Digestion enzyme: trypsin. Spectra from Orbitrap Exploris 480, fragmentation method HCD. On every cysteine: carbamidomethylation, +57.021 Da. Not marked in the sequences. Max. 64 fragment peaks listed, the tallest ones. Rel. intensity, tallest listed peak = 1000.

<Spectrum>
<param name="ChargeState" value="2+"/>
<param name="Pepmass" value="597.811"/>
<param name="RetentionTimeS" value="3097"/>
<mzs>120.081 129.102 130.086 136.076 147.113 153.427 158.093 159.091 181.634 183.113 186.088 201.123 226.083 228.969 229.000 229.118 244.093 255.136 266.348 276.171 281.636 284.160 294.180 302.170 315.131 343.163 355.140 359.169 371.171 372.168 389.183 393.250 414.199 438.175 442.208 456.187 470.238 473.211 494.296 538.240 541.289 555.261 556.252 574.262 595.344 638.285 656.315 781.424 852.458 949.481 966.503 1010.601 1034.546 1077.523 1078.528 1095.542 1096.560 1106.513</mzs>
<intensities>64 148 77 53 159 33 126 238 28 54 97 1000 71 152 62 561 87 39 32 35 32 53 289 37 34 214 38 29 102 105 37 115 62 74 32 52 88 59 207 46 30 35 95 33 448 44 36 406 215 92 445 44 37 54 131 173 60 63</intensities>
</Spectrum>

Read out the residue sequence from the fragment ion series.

Neutral precursor mass: 1193.607 Da, from m/z 597.811 at charge 2+.

y series (read from the C-terminus; start 19.018, water plus a proton):
y1 147.113: +128.095 = K
y2 294.180: +147.067 = F
y3 393.250: +99.070 = V
y4 494.296: +101.046 = T
y5 595.344: +101.048 = T
y6 781.424: +186.080 = W
y7 852.458: +71.034 = A
y8 966.503: +114.045 = N
y9 1095.542: +129.039 = E
Last y ion to whole peptide (MH+): 99.07 = V

b ladder as read from the N-terminus, with a proton (1.007) as the base:
b2 229.118: +228.111 = a gap consistent with D + L/I, or E + V, or M + P
b3 343.163: +114.045 = N
b4 414.199: +71.036 = A

Match = VENAWTTVFK, mass (calc.) = 1193.608 Da.

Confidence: 0.99
Explained peaks:
imm F	120.081
y1-H2O+	129.102
y1-NH3+	130.086
y1+	147.113
internal NA-CO	158.093
imm W	159.091
internal NA	186.088
a2+	201.123
internal EN-H2O	226.083
b2+	229.118
internal EN	244.093
y2-H2O+	276.171
internal TTV-H2O	284.160
y2+	294.180
internal TTV	302.170
internal ENA	315.131
b3+	343.163
internal AWT	359.169
internal WTT-H2O	371.171
internal NAW	372.168
internal WTT	389.183
y3+	393.250
b4+	414.199
internal NAWT	473.211
y4+	494.296
y5+	595.344
y6+	781.424
y7+	852.458
y8-NH3+	949.481
y8+	966.503
y9-H2O+	1077.523
y9-NH3+	1078.528
y9+	1095.542